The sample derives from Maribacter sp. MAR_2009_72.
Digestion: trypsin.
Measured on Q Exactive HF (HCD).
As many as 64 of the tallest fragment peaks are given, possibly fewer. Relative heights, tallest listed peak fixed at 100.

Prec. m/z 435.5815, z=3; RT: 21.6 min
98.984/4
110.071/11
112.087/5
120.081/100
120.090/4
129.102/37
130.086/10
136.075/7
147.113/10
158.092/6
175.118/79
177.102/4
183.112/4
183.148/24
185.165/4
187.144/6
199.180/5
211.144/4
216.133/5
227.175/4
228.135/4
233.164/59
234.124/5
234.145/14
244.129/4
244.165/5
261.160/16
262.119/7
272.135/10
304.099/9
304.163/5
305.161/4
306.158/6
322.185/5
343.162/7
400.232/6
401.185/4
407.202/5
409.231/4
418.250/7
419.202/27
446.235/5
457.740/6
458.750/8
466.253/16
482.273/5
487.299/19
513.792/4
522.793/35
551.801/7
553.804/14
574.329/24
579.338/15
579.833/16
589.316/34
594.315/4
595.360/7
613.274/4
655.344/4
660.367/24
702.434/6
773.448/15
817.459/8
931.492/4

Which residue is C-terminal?
Residue: lysine (K).

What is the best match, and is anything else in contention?
FLLNDKSPSRK, probability 0.99

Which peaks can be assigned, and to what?
112.087: immonium R-NH3
120.081: immonium F
129.102: y1-H2O
130.086: y1-NH3
147.113: y1
199.180: int. LL-CO
216.133: int. KS
227.175: int. LL
228.135: int. LN
233.164: a2
244.129: int. DK
261.160: b2
343.162: int. LND
409.231: y7++
457.740: y8-NH3++
466.253: y8++
487.299: y4
513.792: y9-H2O++
522.793: y9++
574.329: y5
579.338: y10++
702.434: y6
817.459: y7
931.492: y8

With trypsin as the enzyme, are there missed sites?
2, C-terminal to K6 and R10.